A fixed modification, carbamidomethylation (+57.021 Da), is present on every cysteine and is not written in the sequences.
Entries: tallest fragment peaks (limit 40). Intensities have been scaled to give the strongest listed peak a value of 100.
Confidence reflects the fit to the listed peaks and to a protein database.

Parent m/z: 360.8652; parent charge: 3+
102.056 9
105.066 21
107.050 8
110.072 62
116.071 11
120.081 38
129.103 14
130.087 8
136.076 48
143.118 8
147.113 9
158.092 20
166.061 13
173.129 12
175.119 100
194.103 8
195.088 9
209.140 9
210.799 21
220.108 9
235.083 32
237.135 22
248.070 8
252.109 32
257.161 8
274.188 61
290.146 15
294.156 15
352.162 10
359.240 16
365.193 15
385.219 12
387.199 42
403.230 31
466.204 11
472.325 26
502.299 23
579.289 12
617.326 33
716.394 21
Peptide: LNHVDVEVR (0.99)
Modified residues: none; Explained intensity: 58%; Cleavages seen: 6 of 8; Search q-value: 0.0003; Neutral mass: 1079.574 Da; Order not fixed by the main ion series: L1-H3
Explained peaks:
mz,ion
175.119,y1
274.188,y2
403.230,y3
502.299,y4
617.326,y5
716.394,y6
365.193,b3
579.289,b5
290.146,b5++
158.092,y1-NH3
257.161,y2-NH3
385.219,y3-H2O
209.140,int(HV-CO)
237.135,int(HV)
252.109,int(NH)
352.162,int(HVD)
466.204,int(NHVD)
102.056,Imm-E
110.072,Imm-H

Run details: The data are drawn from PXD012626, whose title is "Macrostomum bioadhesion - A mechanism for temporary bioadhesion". The analysed material came from Macrostomum lignano. Sample details: strain: DV1; material: tail tissue; extract: deglycosylated. Digestion was done with trypsin. MS instrument: Q Exactive | fragmentation: HCD.